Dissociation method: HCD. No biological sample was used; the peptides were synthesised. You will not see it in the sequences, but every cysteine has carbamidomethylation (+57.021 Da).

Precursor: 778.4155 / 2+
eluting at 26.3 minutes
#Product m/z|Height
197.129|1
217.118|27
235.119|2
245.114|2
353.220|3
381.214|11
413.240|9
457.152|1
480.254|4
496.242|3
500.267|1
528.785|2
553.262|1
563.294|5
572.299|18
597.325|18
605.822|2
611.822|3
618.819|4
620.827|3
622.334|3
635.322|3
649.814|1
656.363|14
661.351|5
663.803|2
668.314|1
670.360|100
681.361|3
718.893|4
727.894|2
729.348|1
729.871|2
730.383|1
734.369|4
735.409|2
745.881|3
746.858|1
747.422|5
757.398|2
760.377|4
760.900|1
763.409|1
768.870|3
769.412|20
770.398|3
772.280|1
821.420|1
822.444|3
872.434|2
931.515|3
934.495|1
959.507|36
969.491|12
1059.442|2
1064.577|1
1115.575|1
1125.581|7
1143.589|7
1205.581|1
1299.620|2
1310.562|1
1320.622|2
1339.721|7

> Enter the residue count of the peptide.
Length: 15 residues.

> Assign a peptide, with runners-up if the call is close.
PPRAAELSHPSPVPT
Confidence: 99%
Next best: -

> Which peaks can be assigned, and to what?
197.129 (internal-PV); 217.118 (y2); 235.119 (internal-HP); 381.214 (internal-PSPV); 413.240 (y4); 480.254 (b9++); 500.267 (y5); 528.785 (b10++); 563.294 (b11-H2O++); 572.299 (b11++); 597.325 (y6); 611.822 (b12-H2O++); 620.827 (b12++); 622.334 (b6); 661.351 (b13-H2O++); 670.360 (b13++); 681.361 (y13++); 718.893 (b14++); 734.369 (y7); 735.409 (b7); 769.412 (precursor-H2O++); 821.420 (y8); 822.444 (b8); 931.515 (a9); 934.495 (y9); 959.507 (b9); 1125.581 (b11-H2O); 1143.589 (b11); 1339.721 (b13)

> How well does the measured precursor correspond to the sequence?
+0.6 ppm, based on a calculated m/z of 778.4150.

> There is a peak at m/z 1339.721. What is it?
That's b13 at m/z 1339.721, in other words the first 13 residues (PPRAAELSHPSPV), charge 1+.